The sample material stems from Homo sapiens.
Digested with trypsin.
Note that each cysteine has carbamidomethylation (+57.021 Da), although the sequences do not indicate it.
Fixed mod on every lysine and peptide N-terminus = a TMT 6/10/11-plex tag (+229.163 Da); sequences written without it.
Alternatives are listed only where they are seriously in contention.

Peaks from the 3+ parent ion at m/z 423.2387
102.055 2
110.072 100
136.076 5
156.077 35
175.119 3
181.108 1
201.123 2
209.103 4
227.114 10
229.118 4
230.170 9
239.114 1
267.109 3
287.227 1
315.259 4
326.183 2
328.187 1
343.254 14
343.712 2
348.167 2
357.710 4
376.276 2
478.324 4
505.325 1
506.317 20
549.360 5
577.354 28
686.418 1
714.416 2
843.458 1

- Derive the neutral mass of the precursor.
  That works out to 1266.694 Da: (m/z − 1.00728) × 3.

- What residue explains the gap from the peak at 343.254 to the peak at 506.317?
  The two peaks differ by 163.063; this matches tyrosine (Y), residue mass 163.063.

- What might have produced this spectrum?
  LYAHEVVAH
Chance of being right: 0.99

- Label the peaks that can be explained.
  102.06  Imm-E
110.07  Imm-H
136.08  Imm-Y
156.08  y1
201.12  int. EV-28
209.10  y2-18
227.11  y2
229.12  int. EV
230.17  cleaved tag
239.11  int. HE-28
267.11  int. HE
315.26  a1
326.18  y3
328.19  int. EVV
343.25  b1
357.71  b4(2+)
478.32  a2
506.32  b2
549.36  a3
577.35  b3
686.42  a4
714.42  b4
843.46  b5

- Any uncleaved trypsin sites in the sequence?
  None were missed.